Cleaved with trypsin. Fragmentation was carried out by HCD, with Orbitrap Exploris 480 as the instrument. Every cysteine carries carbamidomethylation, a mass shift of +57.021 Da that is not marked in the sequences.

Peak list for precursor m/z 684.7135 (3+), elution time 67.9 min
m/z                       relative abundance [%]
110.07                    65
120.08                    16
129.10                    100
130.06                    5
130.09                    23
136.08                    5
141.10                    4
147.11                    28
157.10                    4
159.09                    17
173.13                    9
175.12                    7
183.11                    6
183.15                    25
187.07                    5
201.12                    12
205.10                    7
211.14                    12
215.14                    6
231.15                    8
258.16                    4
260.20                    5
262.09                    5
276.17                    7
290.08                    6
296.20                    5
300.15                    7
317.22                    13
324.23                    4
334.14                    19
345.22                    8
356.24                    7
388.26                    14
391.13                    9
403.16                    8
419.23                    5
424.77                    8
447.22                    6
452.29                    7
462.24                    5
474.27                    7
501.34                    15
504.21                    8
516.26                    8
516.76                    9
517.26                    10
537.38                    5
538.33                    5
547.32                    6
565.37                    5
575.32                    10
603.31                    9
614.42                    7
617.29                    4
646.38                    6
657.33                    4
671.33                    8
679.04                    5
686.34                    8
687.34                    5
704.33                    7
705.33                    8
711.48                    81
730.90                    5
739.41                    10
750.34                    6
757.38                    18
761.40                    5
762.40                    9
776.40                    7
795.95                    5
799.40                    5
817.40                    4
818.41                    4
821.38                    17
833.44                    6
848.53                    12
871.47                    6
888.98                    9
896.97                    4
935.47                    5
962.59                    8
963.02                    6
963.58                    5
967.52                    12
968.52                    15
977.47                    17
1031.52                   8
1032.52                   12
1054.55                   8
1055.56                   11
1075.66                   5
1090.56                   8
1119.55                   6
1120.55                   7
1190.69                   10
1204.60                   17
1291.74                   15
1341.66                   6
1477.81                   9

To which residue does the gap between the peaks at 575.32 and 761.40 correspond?
Gap: 186.08 | Match: tryptophan (W) | Residue mass: 186.08

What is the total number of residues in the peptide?
The peptide is 18 residues long.

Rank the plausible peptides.
KFGEIWTDLNHPILAGLK (99%)

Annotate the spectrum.
y1 +K at 147.11, y2 +L at 260.20, y3 +G at 317.22, y4 +A at 388.26, y5 +L at 501.34, y6 +I at 614.42, y7 +P at 711.48, y7^2 at 356.24, y8 +H at 848.53, y8^2 at 424.77, y10 +LN at 1075.66, y10^2 at 538.33, y11 +D at 1190.69, y12 +T at 1291.74, y12^2 at 646.38, y13 +W at 1477.81, y13^2 at 739.41, y14^2 +I at 795.95, y16^2 +GE at 888.98, b2 +KF at 276.17, b4 +GE at 462.24, b5 +I at 575.32, b6 +W at 761.40, b8 +TD at 977.47, b9 +L at 1090.56, b10 +N at 1204.60, b11 +H at 1341.66, b11^2 at 671.33, b13^2 +PI at 776.40, b16^2 +LAG at 896.97, y1-H2O at 129.10, y1-NH3 at 130.09, y13-NH3^2 at 730.90, b2-H2O at 258.16, a5 at 547.32, precursor-NH3^3 at 679.04, internal-PI-CO at 183.15, internal-GE at 187.07, internal-FG at 205.10, internal-PI at 211.14, internal-GEI at 300.15, internal-PIL at 324.23, internal-FGE at 334.14, internal-WTD at 403.16, internal-FGEI at 447.22, internal-PILAG at 452.29, internal-PILAGL at 565.37, H immonium at 110.07, F immonium at 120.08, W immonium at 159.09
Looks chimeric with: VTITCEIISPIAM[Oxidation]EEGLR [z=3] - y1 at 175.12, b2 at 201.12, y3 at 345.22, y4 at 474.27, y5 at 603.31, b6 at 704.33, y6 at 750.34, y7 at 821.38, y9 at 1031.52